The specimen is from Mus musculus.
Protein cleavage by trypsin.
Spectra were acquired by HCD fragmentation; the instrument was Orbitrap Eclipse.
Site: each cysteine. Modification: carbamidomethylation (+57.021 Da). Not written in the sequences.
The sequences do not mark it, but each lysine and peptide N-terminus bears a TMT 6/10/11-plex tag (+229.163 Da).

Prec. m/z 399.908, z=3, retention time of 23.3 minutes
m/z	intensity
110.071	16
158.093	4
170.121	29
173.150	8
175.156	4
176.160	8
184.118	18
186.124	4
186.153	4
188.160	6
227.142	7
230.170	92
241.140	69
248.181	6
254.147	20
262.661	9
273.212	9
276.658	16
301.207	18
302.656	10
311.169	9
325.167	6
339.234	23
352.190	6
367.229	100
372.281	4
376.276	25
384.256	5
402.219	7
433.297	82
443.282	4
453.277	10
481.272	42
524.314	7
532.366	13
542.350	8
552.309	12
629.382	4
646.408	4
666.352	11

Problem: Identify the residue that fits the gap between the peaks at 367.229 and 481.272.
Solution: The gap comes to 114.043. The residue that fits is asparagine (N), residue mass 114.043.

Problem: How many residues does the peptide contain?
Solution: Peptide length = 7 residues.

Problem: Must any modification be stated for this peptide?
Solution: None.

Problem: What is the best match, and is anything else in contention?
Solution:
  HNANVGK, probability 99%

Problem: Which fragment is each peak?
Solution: 110.071 (imm(H)) | 184.118 (b1++) | 230.170 (intact tag) | 241.140 (b2++) | 276.658 (b3++) | 325.167 (b4-NH3++) | 339.234 (a1) | 367.229 (b1) | 376.276 (y1) | 433.297 (y2) | 453.277 (a2) | 481.272 (b2) | 524.314 (a3) | 532.366 (y3) | 552.309 (b3) | 629.382 (y4-NH3) | 646.408 (y4) | 666.352 (b4)

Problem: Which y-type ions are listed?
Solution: y1, y2, y3 and y4.

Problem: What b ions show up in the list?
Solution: b1, b2, b3 and b4.